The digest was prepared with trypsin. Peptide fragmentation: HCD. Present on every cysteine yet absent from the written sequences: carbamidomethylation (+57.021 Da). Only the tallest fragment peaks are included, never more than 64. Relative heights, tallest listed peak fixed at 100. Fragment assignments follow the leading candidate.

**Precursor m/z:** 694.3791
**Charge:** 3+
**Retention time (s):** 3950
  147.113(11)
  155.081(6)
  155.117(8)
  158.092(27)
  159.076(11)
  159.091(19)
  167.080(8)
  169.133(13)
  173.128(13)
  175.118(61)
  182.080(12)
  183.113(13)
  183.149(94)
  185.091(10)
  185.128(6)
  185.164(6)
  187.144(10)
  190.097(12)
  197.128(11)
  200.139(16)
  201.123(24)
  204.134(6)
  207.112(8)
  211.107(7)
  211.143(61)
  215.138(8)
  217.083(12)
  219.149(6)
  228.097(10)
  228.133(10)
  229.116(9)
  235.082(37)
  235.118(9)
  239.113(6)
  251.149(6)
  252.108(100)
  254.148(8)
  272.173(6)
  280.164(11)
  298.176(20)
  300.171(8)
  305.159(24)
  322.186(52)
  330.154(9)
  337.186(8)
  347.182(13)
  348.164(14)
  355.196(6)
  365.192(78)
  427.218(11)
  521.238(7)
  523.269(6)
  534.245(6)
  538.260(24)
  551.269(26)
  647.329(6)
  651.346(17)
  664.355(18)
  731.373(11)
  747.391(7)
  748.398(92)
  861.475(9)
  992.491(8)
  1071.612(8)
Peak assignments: y1 175.118, y2 322.186, y4 538.260, y5 651.346, y6 748.398, y7 861.475, y9 1071.612, b2 252.108, b3 365.192, b4 551.269, b5 664.355, y1-NH3 158.092, y2-NH3 305.159, y4-NH3 521.238, y6-NH3 731.373, b2-NH3 235.082, b3-H2O 347.182, b3-NH3 348.164, b4-NH3 534.245, b5-NH3 647.329, b6-H2O 747.391, b9-H2O 992.491, internal TG 159.076, internal SP-H2O 167.080, internal LS-CO 173.128, internal LS-H2O 183.113, internal PL-CO 183.149, internal SP 185.091, internal LT-CO 187.144, internal LT-H2O 197.128, internal LS 201.123, internal PL 211.143, internal LT 215.138, internal SE 217.083, internal HL 251.149, internal LW-CO 272.173, internal SPL-H2O 280.164, internal SPL 298.176, internal LW 300.171, internal GSPL 355.196, internal PLSE 427.218, imm. W 159.091
Sequence: NHLWLTTGSPLIPLSEFR
Reliability: 0.99
Close rivals: nothing close
Elemental formula: C97H149N25O26 | Precursor mass error: +2.4 ppm | Matched intensity: 84% | Bond coverage: 11 of 17 | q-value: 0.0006 | Precursor neutral mass: 2080.115 Da | Stretches of unproven order: N1-H2, T6-S9, P10-L11, S15-E16